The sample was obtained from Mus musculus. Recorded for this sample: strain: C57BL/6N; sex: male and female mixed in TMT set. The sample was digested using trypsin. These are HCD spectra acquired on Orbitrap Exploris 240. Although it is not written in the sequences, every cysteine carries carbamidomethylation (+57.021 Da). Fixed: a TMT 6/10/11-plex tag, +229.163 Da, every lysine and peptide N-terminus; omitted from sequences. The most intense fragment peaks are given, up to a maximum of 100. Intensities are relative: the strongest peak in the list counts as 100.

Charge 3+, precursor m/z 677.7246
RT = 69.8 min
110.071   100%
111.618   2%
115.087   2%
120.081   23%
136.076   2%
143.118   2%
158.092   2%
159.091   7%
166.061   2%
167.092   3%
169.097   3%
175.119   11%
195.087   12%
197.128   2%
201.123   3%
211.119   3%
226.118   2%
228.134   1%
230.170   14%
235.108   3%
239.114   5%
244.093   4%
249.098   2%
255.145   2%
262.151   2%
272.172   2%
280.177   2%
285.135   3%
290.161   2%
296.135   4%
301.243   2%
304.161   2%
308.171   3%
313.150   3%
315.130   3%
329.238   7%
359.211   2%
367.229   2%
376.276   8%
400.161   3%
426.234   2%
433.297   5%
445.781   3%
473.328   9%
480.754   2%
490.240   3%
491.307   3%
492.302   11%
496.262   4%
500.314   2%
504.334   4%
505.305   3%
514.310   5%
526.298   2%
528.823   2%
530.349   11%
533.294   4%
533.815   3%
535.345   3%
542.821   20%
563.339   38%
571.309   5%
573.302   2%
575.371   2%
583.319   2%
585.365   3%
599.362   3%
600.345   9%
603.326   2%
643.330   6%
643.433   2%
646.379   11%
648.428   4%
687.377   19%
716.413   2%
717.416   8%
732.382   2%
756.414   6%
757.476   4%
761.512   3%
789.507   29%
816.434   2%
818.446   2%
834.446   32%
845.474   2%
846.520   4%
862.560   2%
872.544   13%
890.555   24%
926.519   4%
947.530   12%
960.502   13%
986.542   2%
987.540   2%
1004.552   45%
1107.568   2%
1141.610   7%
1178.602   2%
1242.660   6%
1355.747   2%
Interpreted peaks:
175.119 y1 +R
262.151 y2 +S
600.345 y6
687.377 y7 +S
834.446 y8 +F
947.530 y9 +I
1004.552 y10 +G
1141.610 y11 +H
571.309 y11^2
1242.660 y12 +T
1355.747 y13 +L
329.238 b1 +V
492.302 b2 +Y
563.339 b3 +A
789.507 b5 +IL
890.555 b6 +T
514.310 b7^2 +H
542.821 b8^2 +G
599.362 b9^2 +I
716.413 b11^2 +FS
158.092 y1-NH3
526.298 y5-NH3
583.319 y6-NH3
816.434 y8-H2O
986.542 y10-H2O
872.544 b6-H2O
505.305 b7-H2O^2
533.815 b8-H2O^2
301.243 a1
535.345 a3
761.512 a5
862.560 a6
167.092 int. HG-CO
169.097 int. PA
195.087 int. HG
201.123 int. IS
211.119 int. TH-CO
226.118 int. GPA
235.108 int. YA
239.114 int. TH
296.135 int. THG
308.171 int. HGI
313.150 int. SGPA
110.071 immonium H
120.081 immonium F
136.076 immonium Y
230.170 intact tag
987.540 y10-H2O isotope
Call: VYAILTHGIFSGPAISR (almost certain)
Mods: only the fixed ones
Theoretical neutral mass: 2030.1516 Da
Intensity explained: 73%
Backbone bonds with an ion: 13 of 16
Another precursor seems to contribute: MTALAQDFAVNLGPK/3 at m/z 678.72, with y1 376.276, y2 473.328, y3 530.349, b3 533.294, y4 643.433, b4 646.379, b5 717.416, y5 757.476, b6 845.474, b7 960.502, b8 1107.568, b9 1178.602